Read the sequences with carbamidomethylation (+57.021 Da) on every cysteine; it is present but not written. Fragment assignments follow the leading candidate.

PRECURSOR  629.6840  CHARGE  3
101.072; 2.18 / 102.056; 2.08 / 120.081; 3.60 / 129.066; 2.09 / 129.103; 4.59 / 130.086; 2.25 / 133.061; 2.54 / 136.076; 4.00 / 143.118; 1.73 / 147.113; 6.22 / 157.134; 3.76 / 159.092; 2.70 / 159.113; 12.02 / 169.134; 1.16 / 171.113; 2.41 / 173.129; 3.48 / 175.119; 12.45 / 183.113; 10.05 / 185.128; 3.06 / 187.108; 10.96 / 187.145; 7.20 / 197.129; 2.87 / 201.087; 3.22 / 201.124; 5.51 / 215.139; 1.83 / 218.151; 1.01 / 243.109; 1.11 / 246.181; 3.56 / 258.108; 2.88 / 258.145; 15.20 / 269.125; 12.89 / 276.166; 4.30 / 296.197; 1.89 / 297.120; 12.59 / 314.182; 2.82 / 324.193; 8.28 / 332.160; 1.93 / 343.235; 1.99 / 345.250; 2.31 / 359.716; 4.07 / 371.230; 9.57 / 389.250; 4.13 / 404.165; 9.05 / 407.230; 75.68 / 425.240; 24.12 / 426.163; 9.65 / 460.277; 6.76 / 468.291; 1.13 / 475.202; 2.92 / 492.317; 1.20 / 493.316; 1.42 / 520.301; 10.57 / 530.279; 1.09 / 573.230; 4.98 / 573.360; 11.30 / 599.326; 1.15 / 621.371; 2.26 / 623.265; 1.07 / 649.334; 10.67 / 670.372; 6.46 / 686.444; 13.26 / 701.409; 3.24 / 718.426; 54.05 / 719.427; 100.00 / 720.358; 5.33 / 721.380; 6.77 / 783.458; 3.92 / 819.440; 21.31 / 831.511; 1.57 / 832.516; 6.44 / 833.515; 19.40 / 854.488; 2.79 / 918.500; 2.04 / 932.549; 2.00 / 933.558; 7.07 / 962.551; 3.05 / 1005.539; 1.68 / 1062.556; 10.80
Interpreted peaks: 175.119 y1, 276.166 y2, 389.250 y3, 520.301 y4, 649.334 y5, 720.358 y6, 819.440 y7, 918.500 y8, 1005.539 y9, 1062.556 y10, 187.108 b2, 258.145 b3, 371.230 b4, 159.113 a2, 343.235 a4, 243.109 internal GAGG, 102.056 imm. E
Sequence: SVAIIGAGGVGSVVAEMLTR [almost certain, 99%]
PTMs: none; Monoisotopic mass: 1886.0295 Da; Precursor error: +0.3 ppm; Intensity explained: 21%; Bond coverage: 13 of 19; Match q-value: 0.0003; Taxon: Trypanosoma brucei; Observed mass: 1886.030 Da; Residues the ladder does not order: S1-V2, I5-V10

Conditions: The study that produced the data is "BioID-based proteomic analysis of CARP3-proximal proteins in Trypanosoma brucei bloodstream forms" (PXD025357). Source species: Trypanosoma brucei. The sample: material: cells; time: bloodstream form. The digest was prepared with trypsin. Source instrument: Q Exactive. Note that fragments of known charge are reported as if singly charged.